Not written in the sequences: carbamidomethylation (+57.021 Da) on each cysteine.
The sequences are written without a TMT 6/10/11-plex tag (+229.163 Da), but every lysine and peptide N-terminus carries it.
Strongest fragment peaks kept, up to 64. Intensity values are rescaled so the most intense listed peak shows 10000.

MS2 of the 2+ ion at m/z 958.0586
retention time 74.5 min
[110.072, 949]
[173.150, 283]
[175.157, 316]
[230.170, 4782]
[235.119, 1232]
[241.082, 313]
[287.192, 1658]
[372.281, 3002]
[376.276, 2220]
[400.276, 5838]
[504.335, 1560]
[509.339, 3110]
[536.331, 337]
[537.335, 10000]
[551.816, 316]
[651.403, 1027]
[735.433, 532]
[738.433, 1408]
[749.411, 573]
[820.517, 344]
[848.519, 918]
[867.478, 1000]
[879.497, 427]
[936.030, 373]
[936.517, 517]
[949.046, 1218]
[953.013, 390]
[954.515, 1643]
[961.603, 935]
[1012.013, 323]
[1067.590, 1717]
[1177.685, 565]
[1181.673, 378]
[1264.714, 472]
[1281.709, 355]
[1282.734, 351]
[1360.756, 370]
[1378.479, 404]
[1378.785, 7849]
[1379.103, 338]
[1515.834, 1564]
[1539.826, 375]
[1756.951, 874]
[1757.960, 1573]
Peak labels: {"y1 +K": 376.28, "y2 +Q": 504.34, "y3 +F": 651.40, "y4 +S": 738.43, "y5 +E": 867.48, "y6 +S": 954.52, "y7 +I": 1067.59, "y9 +TI": 1281.71, "y10 +P": 1378.79, "y11 +H": 1515.83, "b1 +G": 287.19, "b2 +I": 400.28, "b3 +H": 537.34, "b5 +PT": 735.43, "b6 +I": 848.52, "b7 +I": 961.60, "b9 +SE": 1177.69, "b10 +S": 1264.71, "b12 +FQ": 1539.83, "y10-18": 1360.76, "y11-18(2+)": 749.41, "a2": 372.28, "a3": 509.34, "precursor-18(2+)": 949.05, "int. HP": 235.12, "imm H": 110.07, "cleaved tag": 230.17}
Peptide call: GIHPTIISESFQK
Est. probability: 99%
Mods: only the fixed ones
Formula: C82[13C]8H145N19[15N]2O24
Monoisotopic mass: 1914.0980 Da
Explained intensity: 88%
Cleavages seen: 12 of 12
Protein's organism: Mus musculus

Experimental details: Sampled organism(s): Mus musculus. Recorded for this sample: material: bone marrow myeloid progenitor cells (Lineage- Sca1- Kit+); genotypes mixed: control (Elp3 floxed) and Elp3-deficient (Elp3 floxed vav-iCre), 3 each. Proteins were subjected to digestion with trypsin. MS/MS acquired on Q Exactive.